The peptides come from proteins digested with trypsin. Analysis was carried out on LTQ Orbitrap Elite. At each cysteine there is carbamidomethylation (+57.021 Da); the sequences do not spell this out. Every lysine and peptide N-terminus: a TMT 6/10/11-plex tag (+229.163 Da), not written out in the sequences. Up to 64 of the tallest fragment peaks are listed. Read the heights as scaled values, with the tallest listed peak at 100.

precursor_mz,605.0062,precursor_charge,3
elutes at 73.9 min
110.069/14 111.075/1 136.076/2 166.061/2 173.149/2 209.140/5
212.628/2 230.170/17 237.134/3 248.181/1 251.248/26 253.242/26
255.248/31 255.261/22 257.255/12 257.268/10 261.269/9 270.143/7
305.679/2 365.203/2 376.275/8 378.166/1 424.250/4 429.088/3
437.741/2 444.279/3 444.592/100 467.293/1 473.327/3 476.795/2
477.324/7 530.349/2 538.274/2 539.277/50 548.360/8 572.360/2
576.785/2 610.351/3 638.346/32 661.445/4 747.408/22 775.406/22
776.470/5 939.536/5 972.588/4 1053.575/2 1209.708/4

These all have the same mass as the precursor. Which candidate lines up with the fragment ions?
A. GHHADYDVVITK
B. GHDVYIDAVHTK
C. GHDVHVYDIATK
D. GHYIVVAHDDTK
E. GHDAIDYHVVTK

Candidate C.

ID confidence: 99%
Ion assignments: {"imm Y": 136.076, "b(2)^2": 212.628, "intact tag": 230.170, "b(3)^2": 270.143, "y(1)": 376.275, "int(VYD)": 378.166, "b(2)": 424.250, "b(6)^2": 437.741, "y(2)": 477.324, "y(3)-H2O": 530.349, "b(3)": 539.277, "y(3)": 548.360, "b(8)^2": 576.785, "a(4)": 610.351, "b(4)": 638.346, "y(4)": 661.445, "a(5)": 747.408, "b(5)": 775.406, "y(5)": 776.470, "y(6)": 939.536}